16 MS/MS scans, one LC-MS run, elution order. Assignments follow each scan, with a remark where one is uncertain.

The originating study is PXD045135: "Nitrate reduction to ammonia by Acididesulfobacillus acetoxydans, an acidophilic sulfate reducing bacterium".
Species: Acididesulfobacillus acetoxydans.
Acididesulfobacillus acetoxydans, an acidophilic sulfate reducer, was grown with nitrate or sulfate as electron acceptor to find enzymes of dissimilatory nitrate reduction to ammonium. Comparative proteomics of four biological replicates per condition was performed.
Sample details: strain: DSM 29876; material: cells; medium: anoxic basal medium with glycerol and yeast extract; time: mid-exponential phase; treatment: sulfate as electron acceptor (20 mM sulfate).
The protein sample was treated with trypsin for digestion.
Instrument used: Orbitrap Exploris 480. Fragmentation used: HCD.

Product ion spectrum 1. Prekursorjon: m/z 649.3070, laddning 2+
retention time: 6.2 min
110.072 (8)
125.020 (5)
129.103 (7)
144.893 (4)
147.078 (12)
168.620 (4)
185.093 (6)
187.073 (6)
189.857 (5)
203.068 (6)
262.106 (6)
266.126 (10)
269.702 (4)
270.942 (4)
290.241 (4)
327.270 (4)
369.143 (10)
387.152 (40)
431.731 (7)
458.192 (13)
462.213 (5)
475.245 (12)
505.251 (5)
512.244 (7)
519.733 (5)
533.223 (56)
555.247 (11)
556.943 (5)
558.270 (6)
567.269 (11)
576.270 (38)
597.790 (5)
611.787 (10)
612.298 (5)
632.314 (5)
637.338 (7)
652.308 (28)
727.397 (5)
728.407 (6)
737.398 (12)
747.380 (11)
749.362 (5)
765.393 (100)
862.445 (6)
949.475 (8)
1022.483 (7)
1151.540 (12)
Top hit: AGHKEEIPSSDAG
ID confidence: confident
Mods: none
Share of listed intensity explained: 76%
Backbone bonds with an ion: 8 of 12
Protein match: B-box zinc finger (DEACI_3351, A0A8S0WHG1)
What each peak is: H immonium (110.072) | y2 (147.078) | internal-PS (185.093) | internal-DA (187.073) | internal-SD (203.068) | y3 (262.106) | b3 (266.126) | internal-PSSD (387.152) | b8++ (431.731) | internal-PSSDA (458.192) | b9++ (475.245) | b5-H2O (505.251) | y6 (533.223) | b11-H2O++ (567.269) | b11++ (576.270) | b12++ (611.787) | b6 (652.308) | a7 (737.398) | b7-H2O (747.380) | b7 (765.393) | b8 (862.445) | b9 (949.475) | b11 (1151.540)

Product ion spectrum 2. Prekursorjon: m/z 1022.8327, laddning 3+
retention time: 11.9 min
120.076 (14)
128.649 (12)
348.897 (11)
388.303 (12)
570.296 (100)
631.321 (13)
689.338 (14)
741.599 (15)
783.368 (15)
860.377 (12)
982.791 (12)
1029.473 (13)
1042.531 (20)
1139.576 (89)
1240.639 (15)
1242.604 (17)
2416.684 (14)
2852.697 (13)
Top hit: ASSPGAASGSSPAPTTQTAAQTPPATAAGNAGQGK
ID confidence: tentative
What each peak is: y13++ (570.296) | y7 (631.321) | b11 (860.377) | y12 (1042.531) | y13 (1139.576) | y14 (1240.639)

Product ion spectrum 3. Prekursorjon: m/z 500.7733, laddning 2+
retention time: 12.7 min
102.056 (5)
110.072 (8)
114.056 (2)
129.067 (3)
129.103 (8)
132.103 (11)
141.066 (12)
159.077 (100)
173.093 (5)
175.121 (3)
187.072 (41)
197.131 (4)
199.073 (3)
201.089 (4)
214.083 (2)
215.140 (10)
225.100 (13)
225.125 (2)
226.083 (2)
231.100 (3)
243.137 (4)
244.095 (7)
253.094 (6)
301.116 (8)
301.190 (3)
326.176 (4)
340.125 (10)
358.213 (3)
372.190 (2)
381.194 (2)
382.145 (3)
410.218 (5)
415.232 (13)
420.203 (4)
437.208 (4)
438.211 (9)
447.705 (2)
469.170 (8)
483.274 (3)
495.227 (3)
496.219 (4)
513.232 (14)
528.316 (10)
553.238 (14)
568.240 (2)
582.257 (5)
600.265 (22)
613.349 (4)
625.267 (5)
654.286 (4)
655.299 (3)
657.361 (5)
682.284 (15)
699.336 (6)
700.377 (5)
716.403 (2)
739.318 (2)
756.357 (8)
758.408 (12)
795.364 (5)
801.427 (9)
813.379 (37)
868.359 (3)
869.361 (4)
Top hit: ELTEIGGPGK
ID confidence: fairly confident
Mods: none
Share of listed intensity explained: 14%
Backbone bonds with an ion: 6 of 9
Protein match: Arginase (DEACI_0853, A0A8S0WWD5)
What each peak is: a1 (102.056) | y1-H2O (129.103) | a2 (215.140) | b2-H2O (225.125) | b2 (243.137) | y3 (301.190) | b3-H2O (326.176) | y4 (358.213) | y5 (415.232) | y6 (528.316) | y7 (657.361) | y8 (758.408)

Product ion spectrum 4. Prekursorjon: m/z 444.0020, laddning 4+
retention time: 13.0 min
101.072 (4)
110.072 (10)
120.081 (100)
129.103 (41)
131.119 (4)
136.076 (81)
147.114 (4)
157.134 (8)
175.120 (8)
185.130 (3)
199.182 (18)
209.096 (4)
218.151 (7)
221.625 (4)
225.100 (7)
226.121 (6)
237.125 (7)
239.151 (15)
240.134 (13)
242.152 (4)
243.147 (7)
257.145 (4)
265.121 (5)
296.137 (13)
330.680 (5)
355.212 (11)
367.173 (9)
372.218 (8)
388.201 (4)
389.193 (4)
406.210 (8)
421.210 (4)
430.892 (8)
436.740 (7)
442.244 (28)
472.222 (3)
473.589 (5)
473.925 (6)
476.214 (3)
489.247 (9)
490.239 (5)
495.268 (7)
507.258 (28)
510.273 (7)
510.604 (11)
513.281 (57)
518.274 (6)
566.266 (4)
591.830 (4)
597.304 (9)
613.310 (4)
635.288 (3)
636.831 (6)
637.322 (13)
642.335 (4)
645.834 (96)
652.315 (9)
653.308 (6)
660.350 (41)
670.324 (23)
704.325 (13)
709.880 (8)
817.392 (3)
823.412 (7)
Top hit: LLQKPGTYEGLNAGRR
ID confidence: fairly confident
Mods: none
Share of listed intensity explained: 33%
Backbone bonds with an ion: 7 of 15
Protein match: Glutamate-1-semialdehyde 2,1-aminomutase (hemL, A0A8S0Y379)
What each peak is: Q immonium (101.072) | Y immonium (136.076) | y1 (175.120) | a2 (199.182) | y7++ (372.218) | y12+++ (430.892) | y8++ (436.740) | y13+++ (473.589) | y13+++ isotope (473.925) | y9++ (518.274) | b11-H2O++ (591.830) | y11++ (597.304) | y12-H2O++ (636.831) | y12-NH3++ (637.322) | y12++ (645.834) | y13++ (709.880)
Another precursor seems to contribute: NKYTYFASHAK/3 at m/z 443.89, with y1 (147.114) | y2 (218.151) | b2 (243.147) | y3 (355.212) | b3 (406.210) | y4 (442.244) | b4 (507.258) | y5 (513.281) | y6 (660.350) | b5 (670.324) | b6 (817.392) | y7 (823.412)

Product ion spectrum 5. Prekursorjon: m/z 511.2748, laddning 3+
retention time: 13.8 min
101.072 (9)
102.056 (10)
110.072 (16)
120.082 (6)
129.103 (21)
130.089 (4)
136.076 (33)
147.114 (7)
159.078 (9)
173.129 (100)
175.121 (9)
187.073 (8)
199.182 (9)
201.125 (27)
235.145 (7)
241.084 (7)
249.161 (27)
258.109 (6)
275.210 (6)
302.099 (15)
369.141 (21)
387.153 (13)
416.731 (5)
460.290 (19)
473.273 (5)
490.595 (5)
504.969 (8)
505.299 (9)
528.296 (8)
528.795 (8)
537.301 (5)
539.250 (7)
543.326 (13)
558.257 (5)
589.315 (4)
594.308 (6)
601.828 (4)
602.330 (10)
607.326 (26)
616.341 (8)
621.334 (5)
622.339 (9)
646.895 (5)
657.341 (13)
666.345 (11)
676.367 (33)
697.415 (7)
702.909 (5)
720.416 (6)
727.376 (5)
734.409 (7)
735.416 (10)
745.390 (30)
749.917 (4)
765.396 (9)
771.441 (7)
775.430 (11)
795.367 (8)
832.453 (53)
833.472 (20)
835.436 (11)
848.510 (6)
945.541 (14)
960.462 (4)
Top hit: SIEEQIGVSENAKK
ID confidence: confident
Mods: none
Share of listed intensity explained: 50%
Backbone bonds with an ion: 10 of 13
Protein match: PrkA serine protein kinase C-terminal domain (DEACI_1900, A0A8S0XBH5)
What each peak is: Q immonium (101.072) | E immonium (102.056) | y1-H2O (129.103) | y1-NH3 (130.089) | y1 (147.114) | a2 (173.129) | b2 (201.125) | internal-EQ (258.109) | y2 (275.210) | internal-EEQ-H2O (369.141) | internal-EEQ (387.153) | y8++ (416.731) | y4 (460.290) | y9++ (473.273) | y10-H2O++ (528.296) | y10-NH3++ (528.795) | y10++ (537.301) | y11++ (601.828) | y12-H2O++ (657.341) | y12++ (666.345) | y6 (676.367) | y7 (775.430) | y8 (832.453) | y9 (945.541)

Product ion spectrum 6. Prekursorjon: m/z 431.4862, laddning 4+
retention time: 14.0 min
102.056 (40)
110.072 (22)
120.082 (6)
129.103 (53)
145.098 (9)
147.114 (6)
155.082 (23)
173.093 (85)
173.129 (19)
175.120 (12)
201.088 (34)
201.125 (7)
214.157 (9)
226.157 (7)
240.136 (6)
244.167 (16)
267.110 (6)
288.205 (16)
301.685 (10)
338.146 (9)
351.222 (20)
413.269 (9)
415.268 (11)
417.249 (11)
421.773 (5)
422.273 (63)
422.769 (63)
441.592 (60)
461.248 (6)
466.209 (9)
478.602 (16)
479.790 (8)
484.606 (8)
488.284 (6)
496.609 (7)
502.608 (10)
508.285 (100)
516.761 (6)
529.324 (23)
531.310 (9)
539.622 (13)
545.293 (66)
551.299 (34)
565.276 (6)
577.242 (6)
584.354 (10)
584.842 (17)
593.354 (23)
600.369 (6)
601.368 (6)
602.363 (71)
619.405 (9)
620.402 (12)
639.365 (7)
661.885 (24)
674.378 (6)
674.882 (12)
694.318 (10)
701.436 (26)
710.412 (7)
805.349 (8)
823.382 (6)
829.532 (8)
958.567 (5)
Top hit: AEAEHQVEKVGKELR
ID confidence: confident
Mods: none
Share of listed intensity explained: 57%
Backbone bonds with an ion: 13 of 14
Protein match: Ketol-acid reductoisomerase (NADP(+)) (ilvC, A0A8S0XBV1)
What each peak is: E immonium (102.056) | H immonium (110.072) | a2 (173.093) | y1 (175.120) | b2 (201.088) | internal-EH (267.110) | y2 (288.205) | y5++ (301.685) | internal-AEH (338.146) | y6++ (351.222) | y7++ (415.268) | y3 (417.249) | y11+++ (441.592) | internal-AEHQ (466.209) | y8++ (479.790) | y12+++ (484.606) | y13+++ (508.285) | y9++ (529.324) | y14+++ (551.299) | y5-H2O (584.354) | y10-NH3++ (584.842) | y10++ (593.354) | y5 (602.363) | y11++ (661.885) | y6 (701.436) | y7 (829.532) | y8 (958.567)

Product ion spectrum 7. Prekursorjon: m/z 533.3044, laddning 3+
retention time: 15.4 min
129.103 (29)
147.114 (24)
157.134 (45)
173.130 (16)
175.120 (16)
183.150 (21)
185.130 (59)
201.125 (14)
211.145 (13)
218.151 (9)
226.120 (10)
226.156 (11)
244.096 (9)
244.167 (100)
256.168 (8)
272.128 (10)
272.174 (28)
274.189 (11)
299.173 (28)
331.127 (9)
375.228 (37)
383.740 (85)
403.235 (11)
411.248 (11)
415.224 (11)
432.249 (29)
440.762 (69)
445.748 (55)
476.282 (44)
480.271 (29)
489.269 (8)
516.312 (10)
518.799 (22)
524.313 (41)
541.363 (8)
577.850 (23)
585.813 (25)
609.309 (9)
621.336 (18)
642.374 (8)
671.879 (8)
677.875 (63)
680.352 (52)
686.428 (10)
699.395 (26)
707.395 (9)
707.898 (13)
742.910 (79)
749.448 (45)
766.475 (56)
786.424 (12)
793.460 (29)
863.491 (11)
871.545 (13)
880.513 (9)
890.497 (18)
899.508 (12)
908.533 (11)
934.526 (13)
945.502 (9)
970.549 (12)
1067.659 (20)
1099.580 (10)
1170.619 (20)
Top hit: ISNESPVGKAVLGQAK
ID confidence: confident
Mods: none
Share of listed intensity explained: 18%
Backbone bonds with an ion: 11 of 15
Protein match: Transcription elongation factor GreA (greA, A0A8S0XAJ1)
What each peak is: y1-H2O (129.103) | y1 (147.114) | a2 (173.130) | b2 (201.125) | y2 (218.151) | y4 (403.235) | y5 (516.312) | y12++ (577.850) | y13++ (642.374) | y7 (686.428) | y14++ (699.395) | y15++ (742.910) | y9 (871.545) | y11 (1067.659)

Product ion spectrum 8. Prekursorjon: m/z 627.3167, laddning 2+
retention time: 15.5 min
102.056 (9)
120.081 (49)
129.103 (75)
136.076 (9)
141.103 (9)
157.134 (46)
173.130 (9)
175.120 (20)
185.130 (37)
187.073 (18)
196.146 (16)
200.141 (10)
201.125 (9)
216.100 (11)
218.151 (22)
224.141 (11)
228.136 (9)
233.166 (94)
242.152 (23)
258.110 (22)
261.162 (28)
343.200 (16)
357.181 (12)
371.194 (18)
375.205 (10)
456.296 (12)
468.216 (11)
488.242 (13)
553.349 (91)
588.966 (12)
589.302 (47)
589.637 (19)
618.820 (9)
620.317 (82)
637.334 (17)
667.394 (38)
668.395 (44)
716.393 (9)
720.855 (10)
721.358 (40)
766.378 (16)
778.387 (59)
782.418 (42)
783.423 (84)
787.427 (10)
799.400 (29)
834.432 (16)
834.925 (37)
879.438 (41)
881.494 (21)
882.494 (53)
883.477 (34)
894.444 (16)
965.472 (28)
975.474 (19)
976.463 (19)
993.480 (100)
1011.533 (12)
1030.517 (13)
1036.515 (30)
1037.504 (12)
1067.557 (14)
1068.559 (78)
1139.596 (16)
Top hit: FINTGTPYQGR
ID confidence: fairly confident
Mods: none
Share of listed intensity explained: 31%
Backbone bonds with an ion: 6 of 10
Protein match: DUF2786 domain-containing protein (DEACI_2624, A0A8S0W3U3)
What each peak is: F immonium (120.081) | Y immonium (136.076) | y1 (175.120) | a2 (233.166) | b2 (261.162) | internal-TGTP (357.181) | b3 (375.205) | y9-H2O++ (488.242) | y5 (620.317) | y7 (778.387) | y8 (879.438) | b8 (894.444) | y9-H2O (975.474) | y9-NH3 (976.463) | y9 (993.480)

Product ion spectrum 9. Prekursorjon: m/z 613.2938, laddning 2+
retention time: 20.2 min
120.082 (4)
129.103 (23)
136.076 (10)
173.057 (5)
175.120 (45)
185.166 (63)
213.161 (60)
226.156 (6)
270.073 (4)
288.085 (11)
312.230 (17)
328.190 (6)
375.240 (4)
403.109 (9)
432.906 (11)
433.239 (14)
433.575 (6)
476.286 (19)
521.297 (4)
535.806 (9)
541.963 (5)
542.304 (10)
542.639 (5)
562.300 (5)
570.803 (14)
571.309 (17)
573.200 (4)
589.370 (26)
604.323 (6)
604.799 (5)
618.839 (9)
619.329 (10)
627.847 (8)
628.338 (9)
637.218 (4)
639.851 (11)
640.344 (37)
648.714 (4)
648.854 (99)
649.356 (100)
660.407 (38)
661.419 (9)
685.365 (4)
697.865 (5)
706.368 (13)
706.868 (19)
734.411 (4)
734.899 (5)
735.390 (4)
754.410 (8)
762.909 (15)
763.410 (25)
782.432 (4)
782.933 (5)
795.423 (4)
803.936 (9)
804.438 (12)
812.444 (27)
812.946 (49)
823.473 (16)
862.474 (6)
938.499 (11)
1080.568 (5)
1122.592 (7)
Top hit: DGDDYALTTVR
ID confidence: confident
Mods: none
Share of listed intensity explained: 20%
Backbone bonds with an ion: 8 of 10
Protein match: Glycine--tRNA ligase beta subunit (glyS, A0A8S0VYY1)
What each peak is: Y immonium (136.076) | b2 (173.057) | y1 (175.120) | b3-H2O (270.073) | b3 (288.085) | y3 (375.240) | b4 (403.109) | y4 (476.286) | y5 (589.370) | b6 (637.218) | y6 (660.407) | y7 (823.473) | y8 (938.499)

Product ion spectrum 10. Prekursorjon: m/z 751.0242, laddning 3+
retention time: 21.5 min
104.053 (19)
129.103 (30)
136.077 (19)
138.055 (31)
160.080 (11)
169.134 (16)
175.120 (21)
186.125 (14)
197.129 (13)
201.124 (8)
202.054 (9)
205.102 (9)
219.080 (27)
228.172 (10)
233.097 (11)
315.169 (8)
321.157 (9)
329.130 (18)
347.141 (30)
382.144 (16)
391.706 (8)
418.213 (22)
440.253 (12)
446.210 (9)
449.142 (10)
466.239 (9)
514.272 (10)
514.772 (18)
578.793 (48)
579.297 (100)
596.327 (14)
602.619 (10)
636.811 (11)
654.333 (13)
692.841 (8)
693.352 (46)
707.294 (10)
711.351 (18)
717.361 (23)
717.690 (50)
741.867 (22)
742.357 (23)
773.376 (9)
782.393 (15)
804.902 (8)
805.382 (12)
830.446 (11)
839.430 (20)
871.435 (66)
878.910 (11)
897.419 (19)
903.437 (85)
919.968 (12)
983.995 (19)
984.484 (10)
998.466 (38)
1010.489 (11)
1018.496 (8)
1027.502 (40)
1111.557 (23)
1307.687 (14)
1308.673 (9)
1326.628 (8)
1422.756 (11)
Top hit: MTNVPVEM(ox)EM(ox)NLLGNDRQK
ID confidence: fairly confident
Mods: oxidation on M8 and oxidation on M10
Share of listed intensity explained: 26%
Backbone bonds with an ion: 5 of 18
Protein match: Uncharacterized protein (DEACI_2526, A0A8S0XC10)
What each peak is: M immonium (104.053) | y1-H2O (129.103) | a2 (205.102) | b2 (233.097) | b3-H2O (329.130) | b3 (347.141) | a4 (418.213) | b4 (446.210) | y13-CH4SO++ (773.376) | y13++ (805.382) | y7 (830.446) | y15-CH4SO++ (871.435) | y15++ (903.437)
Another precursor seems to contribute: AM(ox)YIM(ox)GEDPVLTDADANHVR/3 at m/z 750.68, with y1 (175.120) | b2 (219.080) | b3 (382.144) | y5 (596.327) | y7 (782.393) | y8 (897.419) | y9 (998.466) | y10 (1111.557) | y12 (1307.687)

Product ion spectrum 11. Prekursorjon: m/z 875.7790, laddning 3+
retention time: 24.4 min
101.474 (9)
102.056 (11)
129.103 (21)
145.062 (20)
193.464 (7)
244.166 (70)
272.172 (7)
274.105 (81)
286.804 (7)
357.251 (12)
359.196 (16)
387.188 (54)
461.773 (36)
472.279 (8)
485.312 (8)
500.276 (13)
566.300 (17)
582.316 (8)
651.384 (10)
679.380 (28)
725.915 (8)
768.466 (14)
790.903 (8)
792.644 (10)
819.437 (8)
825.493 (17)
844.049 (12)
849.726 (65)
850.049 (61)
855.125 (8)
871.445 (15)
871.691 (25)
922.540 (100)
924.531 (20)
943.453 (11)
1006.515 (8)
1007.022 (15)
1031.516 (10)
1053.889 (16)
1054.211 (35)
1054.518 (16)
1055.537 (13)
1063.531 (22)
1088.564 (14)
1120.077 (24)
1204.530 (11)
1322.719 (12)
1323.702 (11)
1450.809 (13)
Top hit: SGEILNM(ox)NNWKGTNQPGPSVQIPK
ID confidence: confident
Mods: oxidation on M7
Share of listed intensity explained: 59%
Backbone bonds with an ion: 13 of 23
Protein match: Propeptide PepSY amd peptidase M4 (DEACI_1129, A0A8S0XAY7)
What each peak is: E immonium (102.056) | y1-H2O (129.103) | b2 (145.062) | y2 (244.166) | b3 (274.105) | y3 (357.251) | a4 (359.196) | b4 (387.188) | y9++ (461.773) | a5 (472.279) | y4 (485.312) | b5 (500.276) | internal-PGPSVQ (566.300) | y14++ (725.915) | y7 (768.466) | y8 (825.493) | y9 (922.540) | y18++ (1006.515) | y18++ isotope (1007.022) | y19-H2O++ (1054.518) | y19++ (1063.531) | y20++ (1120.077) | y13 (1322.719) | y14 (1450.809)

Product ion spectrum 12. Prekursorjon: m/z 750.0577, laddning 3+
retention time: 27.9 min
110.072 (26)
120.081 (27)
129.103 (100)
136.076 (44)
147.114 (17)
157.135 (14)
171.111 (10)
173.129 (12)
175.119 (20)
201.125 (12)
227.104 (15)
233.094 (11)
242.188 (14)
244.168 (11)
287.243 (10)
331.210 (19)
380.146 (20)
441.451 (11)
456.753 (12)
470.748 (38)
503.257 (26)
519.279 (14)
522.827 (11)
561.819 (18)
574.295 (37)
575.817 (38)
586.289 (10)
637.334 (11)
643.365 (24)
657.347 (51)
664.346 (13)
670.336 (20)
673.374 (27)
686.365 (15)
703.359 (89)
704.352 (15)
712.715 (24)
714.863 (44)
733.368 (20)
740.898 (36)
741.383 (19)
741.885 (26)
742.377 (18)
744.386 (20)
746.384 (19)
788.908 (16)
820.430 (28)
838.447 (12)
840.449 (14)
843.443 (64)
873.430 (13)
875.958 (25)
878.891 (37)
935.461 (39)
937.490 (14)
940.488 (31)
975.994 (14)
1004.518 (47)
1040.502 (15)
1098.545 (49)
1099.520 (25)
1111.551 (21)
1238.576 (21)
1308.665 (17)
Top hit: AVDRSKGEPPLYDFVAGDGVR
ID confidence: confident
Mods: none
Share of listed intensity explained: 44%
Backbone bonds with an ion: 12 of 20
Protein match: HTH domain of SpoOJ/ParA/ParB/RepB protein (DEACI_0271, A0A8S0Y1M2)
What each peak is: F immonium (120.081) | Y immonium (136.076) | b2 (171.111) | y1 (175.119) | internal-EP (227.104) | y3 (331.210) | b9++ (470.748) | y5 (503.257) | b10++ (519.279) | y6 (574.295) | b11++ (575.817) | internal-PPLYD (586.289) | b12++ (657.347) | y7 (673.374) | y13++ (703.359) | b13++ (714.863) | precursor-NH3+++ (744.386) | y8 (820.430) | b8 (843.443) | y9 (935.461) | b9 (940.488) | y12 (1308.665)

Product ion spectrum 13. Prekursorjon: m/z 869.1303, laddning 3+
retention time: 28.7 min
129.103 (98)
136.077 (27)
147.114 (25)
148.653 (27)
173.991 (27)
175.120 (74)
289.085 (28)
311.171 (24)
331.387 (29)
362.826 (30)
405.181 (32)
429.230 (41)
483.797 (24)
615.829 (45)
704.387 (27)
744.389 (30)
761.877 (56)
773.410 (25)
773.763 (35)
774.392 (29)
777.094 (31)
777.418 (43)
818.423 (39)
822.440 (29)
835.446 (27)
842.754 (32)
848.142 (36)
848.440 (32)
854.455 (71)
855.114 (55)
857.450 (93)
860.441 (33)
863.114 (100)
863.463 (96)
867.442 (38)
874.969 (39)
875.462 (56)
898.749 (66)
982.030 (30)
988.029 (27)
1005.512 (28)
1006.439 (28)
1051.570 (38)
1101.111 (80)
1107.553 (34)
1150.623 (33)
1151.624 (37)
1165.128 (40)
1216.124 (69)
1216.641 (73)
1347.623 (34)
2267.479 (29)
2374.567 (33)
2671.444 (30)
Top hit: GTELSRELTSRYEIIPQGLSAER
ID confidence: fairly confident
Mods: none
Share of listed intensity explained: 33%
Backbone bonds with an ion: 6 of 22
Protein match: Acetyl-CoA acetyltransferase (DEACI_1943, A0A8S0W7Y6)
What each peak is: Y immonium (136.077) | y1 (175.120) | y8++ (429.230) | b11++ (615.829) | b13++ (761.877) | b14++ (818.423) | y8 (857.450) | precursor-H2O+++ (863.114) | precursor-NH3+++ (863.463) | b15++ (874.969) | y20-H2O++ (1150.623) | b21++ (1151.624) | b22++ (1216.124)

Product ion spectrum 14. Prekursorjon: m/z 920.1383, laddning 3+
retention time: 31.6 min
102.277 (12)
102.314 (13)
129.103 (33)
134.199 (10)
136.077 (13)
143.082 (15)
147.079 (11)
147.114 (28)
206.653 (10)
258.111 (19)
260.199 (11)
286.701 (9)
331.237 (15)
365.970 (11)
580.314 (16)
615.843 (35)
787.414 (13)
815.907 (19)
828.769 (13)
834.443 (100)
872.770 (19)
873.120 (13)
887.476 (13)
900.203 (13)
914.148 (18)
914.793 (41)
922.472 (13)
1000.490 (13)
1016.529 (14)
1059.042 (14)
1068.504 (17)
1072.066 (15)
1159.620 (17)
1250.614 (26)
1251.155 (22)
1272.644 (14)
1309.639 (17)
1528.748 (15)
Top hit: AADPFDLRIEGPMDAGSKEGQLEALK
ID confidence: fairly confident
Mods: none
Share of listed intensity explained: 40%
Backbone bonds with an ion: 10 of 25
Protein match: methylaspartate ammonia-lyase (DEACI_0128, A0A8S0WDS4)
What each peak is: y1-H2O (129.103) | b2 (143.082) | y1 (147.114) | b3 (258.111) | y2 (260.199) | y3 (331.237) | y11++ (580.314) | y12++ (615.843) | y15++ (787.414) | y16++ (815.907) | y8 (887.476) | precursor-H2O+++ (914.148) | y11 (1159.620) | y23++ (1251.155) | b14 (1528.748)

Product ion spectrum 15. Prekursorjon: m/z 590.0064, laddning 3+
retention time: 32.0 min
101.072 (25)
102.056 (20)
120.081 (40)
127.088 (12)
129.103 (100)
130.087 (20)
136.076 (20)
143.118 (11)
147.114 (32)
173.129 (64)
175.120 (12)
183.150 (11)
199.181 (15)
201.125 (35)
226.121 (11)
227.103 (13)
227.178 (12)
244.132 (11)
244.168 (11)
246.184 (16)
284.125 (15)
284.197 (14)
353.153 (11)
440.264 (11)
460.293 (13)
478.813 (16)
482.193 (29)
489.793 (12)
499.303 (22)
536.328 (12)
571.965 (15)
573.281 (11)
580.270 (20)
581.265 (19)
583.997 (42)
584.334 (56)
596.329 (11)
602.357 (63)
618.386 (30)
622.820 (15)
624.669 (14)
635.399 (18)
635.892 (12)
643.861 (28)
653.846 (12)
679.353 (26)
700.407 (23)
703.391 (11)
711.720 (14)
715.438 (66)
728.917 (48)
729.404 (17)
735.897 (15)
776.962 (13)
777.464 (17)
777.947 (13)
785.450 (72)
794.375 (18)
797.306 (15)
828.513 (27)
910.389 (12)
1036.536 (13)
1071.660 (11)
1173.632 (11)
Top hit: QSGPEVVDKLLGEGLVK
ID confidence: confident
Mods: none
Share of listed intensity explained: 51%
Backbone bonds with an ion: 10 of 16
Protein match: Aldolase-type TIM barrel (DEACI_4111, A0A8S0W5L8)
What each peak is: a1 (101.072) | E immonium (102.056) | y1-H2O (129.103) | y1-NH3 (130.087) | y1 (147.114) | y2 (246.184) | internal-GPE (284.125) | internal-LLG (284.197) | b4-NH3 (353.153) | y9++ (478.813) | b5-NH3 (482.193) | y14+++ (499.303) | y10++ (536.328) | b6-H2O (580.270) | b6-NH3 (581.265) | precursor-H2O+++ (583.997) | precursor-NH3+++ (584.334) | y6 (602.357) | y12++ (635.399) | b7-H2O (679.353) | y7 (715.438) | y15++ (776.962) | y15++ isotope (777.464) | b8-H2O (794.375) | y8 (828.513) | b10-NH3 (1036.536) | y10 (1071.660)

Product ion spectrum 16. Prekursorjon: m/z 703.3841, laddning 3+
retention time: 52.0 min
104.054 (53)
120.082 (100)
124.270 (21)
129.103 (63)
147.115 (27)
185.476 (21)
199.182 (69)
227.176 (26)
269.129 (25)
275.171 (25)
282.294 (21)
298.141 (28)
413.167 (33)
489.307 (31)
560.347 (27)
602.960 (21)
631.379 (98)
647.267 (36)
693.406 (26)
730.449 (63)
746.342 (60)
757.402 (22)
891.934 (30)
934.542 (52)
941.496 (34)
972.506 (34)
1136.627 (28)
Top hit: ILPAEDYAVMAGFVAATLQK
ID confidence: fairly confident
Mods: none
Share of listed intensity explained: 77%
Backbone bonds with an ion: 9 of 19
Protein match: DUF3786 domain-containing protein (DEACI_1749, A0A8S0XCK6)
What each peak is: M immonium (104.054) | F immonium (120.082) | y1-H2O (129.103) | y1 (147.115) | a2 (199.182) | b2 (227.176) | y2 (275.171) | internal-PAE (298.141) | internal-PAED (413.167) | y4 (489.307) | y5 (560.347) | y6 (631.379) | internal-PAEDYA (647.267) | y7 (730.449) | y9 (934.542) | y18++ (941.496) | b9 (972.506) | y11 (1136.627)